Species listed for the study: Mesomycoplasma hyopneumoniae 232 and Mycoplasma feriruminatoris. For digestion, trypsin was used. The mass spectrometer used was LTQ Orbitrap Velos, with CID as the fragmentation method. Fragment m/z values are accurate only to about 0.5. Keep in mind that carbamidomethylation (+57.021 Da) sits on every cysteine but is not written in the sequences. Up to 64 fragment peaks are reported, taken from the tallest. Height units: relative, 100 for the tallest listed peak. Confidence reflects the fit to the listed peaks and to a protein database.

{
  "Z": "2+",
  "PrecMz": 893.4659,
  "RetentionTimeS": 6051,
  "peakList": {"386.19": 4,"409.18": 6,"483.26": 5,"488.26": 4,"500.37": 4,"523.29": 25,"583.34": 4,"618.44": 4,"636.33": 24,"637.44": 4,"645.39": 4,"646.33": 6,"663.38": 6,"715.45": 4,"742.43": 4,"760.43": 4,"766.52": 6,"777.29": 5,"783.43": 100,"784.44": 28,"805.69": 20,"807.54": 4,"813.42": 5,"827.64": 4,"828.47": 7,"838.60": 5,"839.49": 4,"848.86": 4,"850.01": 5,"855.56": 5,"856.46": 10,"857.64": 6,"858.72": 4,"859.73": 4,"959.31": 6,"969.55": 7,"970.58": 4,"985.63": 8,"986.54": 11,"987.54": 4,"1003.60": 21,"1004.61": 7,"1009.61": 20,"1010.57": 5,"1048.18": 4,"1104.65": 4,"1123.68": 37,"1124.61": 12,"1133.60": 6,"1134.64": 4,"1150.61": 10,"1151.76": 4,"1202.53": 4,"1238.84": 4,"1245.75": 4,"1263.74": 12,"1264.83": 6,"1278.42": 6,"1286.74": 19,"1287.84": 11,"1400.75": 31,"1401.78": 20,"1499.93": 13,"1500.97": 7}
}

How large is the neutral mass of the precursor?
Taking the proton mass 1.00728 off the m/z and then multiplying by 2 gives 1784.917 Da.

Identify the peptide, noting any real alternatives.
ASQVNYNLIFLNFDK, 99%

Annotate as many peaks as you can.
y(3) (409.18), y(4) (523.29), y(5) (636.33), y(6) (783.43), y(8) (1009.61), y(9) (1123.68), y(10) (1286.74), y(11) (1400.75), y(12) (1499.93), b(4) (386.19), b(5) (500.37), b(6) (663.38), b(7) (777.29), b(9) (1003.60), b(10) (1150.61), b(11) (1263.74), y(5)-H2O (618.44), y(6)-NH3 (766.52), y(13)-H2O++ (805.69), b(5)-NH3 (483.26), b(6)-H2O (645.39), b(6)-NH3 (646.33), b(7)-NH3 (760.43), b(9)-H2O (985.63), b(9)-NH3 (986.54), b(10)-NH3 (1133.60), b(11)-H2O (1245.75), y(5) 13C (637.44), y(6) 13C (784.44), b(9)-NH3 13C (987.54), b(9) 13C (1004.61), y(8) 13C (1010.57), y(9) 13C (1124.61), b(10)-NH3 13C (1134.64), b(10) 13C (1151.76), b(11) 13C (1264.83), y(10) 13C (1287.84), y(11) 13C (1401.78), y(12) 13C (1500.97)

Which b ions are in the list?
b4, b5, b6, b7, b9, b10 and b11.

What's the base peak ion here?
Ion: y(6). m/z: 783.43. Corresponds to the last 6 residues (FLNFDK), charge 1+.